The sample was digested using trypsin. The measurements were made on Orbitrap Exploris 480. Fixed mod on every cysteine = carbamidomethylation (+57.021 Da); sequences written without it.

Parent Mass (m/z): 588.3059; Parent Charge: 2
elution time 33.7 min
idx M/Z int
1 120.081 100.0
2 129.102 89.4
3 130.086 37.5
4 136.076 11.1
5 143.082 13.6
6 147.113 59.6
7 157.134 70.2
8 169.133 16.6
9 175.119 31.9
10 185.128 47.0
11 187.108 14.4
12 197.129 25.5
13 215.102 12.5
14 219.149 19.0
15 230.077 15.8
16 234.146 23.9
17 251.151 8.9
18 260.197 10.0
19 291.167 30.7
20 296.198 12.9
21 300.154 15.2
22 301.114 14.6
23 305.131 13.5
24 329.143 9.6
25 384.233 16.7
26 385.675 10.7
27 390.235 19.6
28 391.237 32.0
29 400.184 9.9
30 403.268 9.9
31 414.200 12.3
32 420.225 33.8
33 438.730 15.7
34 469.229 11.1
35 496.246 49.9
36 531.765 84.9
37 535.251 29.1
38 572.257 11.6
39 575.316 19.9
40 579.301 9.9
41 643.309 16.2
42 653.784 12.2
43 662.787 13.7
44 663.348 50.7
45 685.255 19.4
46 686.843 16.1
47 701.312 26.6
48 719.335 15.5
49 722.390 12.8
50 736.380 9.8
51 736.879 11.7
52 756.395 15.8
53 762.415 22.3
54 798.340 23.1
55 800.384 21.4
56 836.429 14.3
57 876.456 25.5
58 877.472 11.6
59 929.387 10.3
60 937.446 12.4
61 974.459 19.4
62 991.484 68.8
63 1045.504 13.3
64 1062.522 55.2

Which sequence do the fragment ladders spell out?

The precursor has m/z 588.3059 and charge 2+, which gives a neutral mass of 1174.597 Da.

Beginning at water plus a proton (19.018), read the y ions from the C-terminus:
y1 147.113: +128.095 = K
y2 234.146: +87.033 = S
y3 420.225: +186.079 = W
y4 535.251: +115.026 = D
y5 663.348: +128.097 = K
y6 762.415: +99.067 = V
y7 876.456: +114.041 = N
y8 991.484: +115.028 = D
y9 1062.522: +71.038 = A
Remaining mass between the last y ion and MH+: 113.08 = L/I

Stepping through the b ions from the N-terminus, beginning from a proton (1.007):
b2 185.128: +184.121 = possibly A + L/I (order not shown)
b3 300.154: +115.026 = D
b4 414.200: +114.046 = N
b(n) 756.395: +342.195 = possibly R + W (order not shown)
Whole peptide (MH+, less water) minus the last b ion: 401.20 = residues not identified by this step

Matched peptide: IADNVKDWSK. Calculated mass: 1174.598 Da. Caveat: nothing in these steps tells L from I.

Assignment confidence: 99%
Peak identities: y1-H2O = 129.102 | y1-NH3 = 130.086 | y1 = 147.113 | a2 = 157.134 | b2 = 185.128 | internal DN = 230.077 | y2 = 234.146 | b3 = 300.154 | internal ADN = 301.114 | internal DNV = 329.143 | internal ADNV = 400.184 | b4 = 414.200 | y3 = 420.225 | y7²⁺ = 438.730 | y8²⁺ = 496.246 | y9²⁺ = 531.765 | y4 = 535.251 | precursor-H2O²⁺ = 579.301 | y5 = 663.348 | b7 = 756.395 | y6 = 762.415 | y7 = 876.456 | y8-NH3 = 974.459 | y8 = 991.484 | y9-NH3 = 1045.504 | y9 = 1062.522